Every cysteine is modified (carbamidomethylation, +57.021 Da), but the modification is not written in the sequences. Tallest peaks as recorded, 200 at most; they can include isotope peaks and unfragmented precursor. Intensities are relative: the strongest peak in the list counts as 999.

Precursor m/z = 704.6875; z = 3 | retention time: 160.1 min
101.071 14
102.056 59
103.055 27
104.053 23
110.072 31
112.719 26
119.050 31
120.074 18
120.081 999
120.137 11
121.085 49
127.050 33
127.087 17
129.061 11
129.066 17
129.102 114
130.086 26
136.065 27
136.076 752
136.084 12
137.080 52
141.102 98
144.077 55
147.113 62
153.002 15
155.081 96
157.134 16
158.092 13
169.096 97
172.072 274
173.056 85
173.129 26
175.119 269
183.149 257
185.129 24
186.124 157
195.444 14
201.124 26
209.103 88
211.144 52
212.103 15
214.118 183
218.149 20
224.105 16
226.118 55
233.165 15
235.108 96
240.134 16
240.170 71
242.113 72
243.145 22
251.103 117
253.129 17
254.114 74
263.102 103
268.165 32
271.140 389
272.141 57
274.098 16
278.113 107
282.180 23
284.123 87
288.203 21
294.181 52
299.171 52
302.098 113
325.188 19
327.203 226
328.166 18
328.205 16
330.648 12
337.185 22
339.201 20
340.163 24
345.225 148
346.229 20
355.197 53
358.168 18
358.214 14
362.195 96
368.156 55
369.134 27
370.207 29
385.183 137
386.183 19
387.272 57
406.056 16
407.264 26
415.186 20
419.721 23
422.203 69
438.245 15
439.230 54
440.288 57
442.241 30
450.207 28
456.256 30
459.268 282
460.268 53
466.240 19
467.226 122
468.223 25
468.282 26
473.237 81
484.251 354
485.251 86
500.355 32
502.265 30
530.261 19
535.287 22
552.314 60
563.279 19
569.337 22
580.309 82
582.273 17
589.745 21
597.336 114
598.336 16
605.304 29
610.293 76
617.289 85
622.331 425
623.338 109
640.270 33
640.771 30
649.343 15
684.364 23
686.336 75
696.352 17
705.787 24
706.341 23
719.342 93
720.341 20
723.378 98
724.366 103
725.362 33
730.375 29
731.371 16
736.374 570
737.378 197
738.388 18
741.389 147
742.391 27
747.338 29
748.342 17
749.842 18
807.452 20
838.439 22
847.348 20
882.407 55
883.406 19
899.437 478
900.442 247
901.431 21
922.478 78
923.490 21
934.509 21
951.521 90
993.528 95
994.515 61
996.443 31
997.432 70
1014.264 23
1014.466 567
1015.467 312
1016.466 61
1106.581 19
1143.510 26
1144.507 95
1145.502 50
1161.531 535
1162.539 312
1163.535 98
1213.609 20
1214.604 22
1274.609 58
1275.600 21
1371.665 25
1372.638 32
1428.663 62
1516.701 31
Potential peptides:
- NGVNVISGPIFDYNYNGLR (confident, 99%)
Elemental formula: C95H142N26O29; Matched intensity: 76%; Bond coverage: 17 of 18; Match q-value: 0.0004; Source protein: Autotaxin (Enpp2, Q9R1E6); Position in protein: 728-746; Organism: Mus musculus; Precursor neutral mass: 2111.041 Da
Peak assignments: y1 = 175.119, y2 = 288.203, y3 = 345.225, y4 = 459.268, y5 = 622.331, y6 = 736.374, y7 = 899.437, y8 = 1014.466, y9 = 1161.531, y10 = 1274.609, y11 = 1371.665, y11^2 = 686.336, b2 = 172.072, b3 = 271.140, b4 = 385.183, b5 = 484.251, b6 = 597.336, b7 = 684.364, b8 = 741.389, b9 = 838.439, b10 = 951.521, y1-NH3 = 158.092, y4-NH3 = 442.241, y5-NH3 = 605.304, y6-NH3 = 719.342, y7-NH3 = 882.407, y8-NH3 = 997.432, y9-NH3 = 1144.507, y12-NH3^2 = 706.341, b3-H2O = 253.129, b3-NH3 = 254.114, b4-NH3 = 368.156, b5-H2O = 466.240, b5-NH3 = 467.226, b6-NH3 = 580.309, b8-H2O = 723.378, b8-NH3 = 724.366, a2 = 144.077, a3 = 243.145, a5 = 456.256, a6 = 569.337, GP-CO internal = 127.087, GP internal = 155.081, IS-CO internal = 173.129, PI-CO internal = 183.149, VN-CO internal = 186.124, IS internal = 201.124, PI internal = 211.144, VN internal = 214.118, SGP-H2O internal = 224.105, FD-CO internal = 235.108, SGP internal = 242.113, FD internal = 263.102, GPI internal = 268.165, YN internal = 278.113, NVI internal = 327.203, ISGP internal = 355.197, PIF internal = 358.214, GVNV internal = 370.207, PIFD internal = 473.237, imm F = 120.081, imm Y = 136.076, imm F isotope = 121.085, imm Y isotope = 137.080, b3 isotope = 272.141, NVI internal isotope = 328.205, y3 isotope = 346.229, b4 isotope = 386.183, y4 isotope = 460.268, b5 isotope = 485.251, b6 isotope = 598.336, y5 isotope = 623.338, y6-NH3 isotope = 720.341, y6 isotope = 737.378, y6 2nd isotope = 738.388, b8 isotope = 742.391, y7-NH3 isotope = 883.406, y7 isotope = 900.442, y8 isotope = 1015.467, y8 2nd isotope = 1016.466, y9-NH3 isotope = 1145.502, y9 isotope = 1162.539, y9 2nd isotope = 1163.535

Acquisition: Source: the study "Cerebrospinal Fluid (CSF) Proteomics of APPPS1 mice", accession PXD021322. Organism: Mus musculus. Experimental condition: material: cerebrospinal fluid; time: adult. Digestion enzyme: trypsin. Instrument and fragmentation method: Q Exactive, HCD.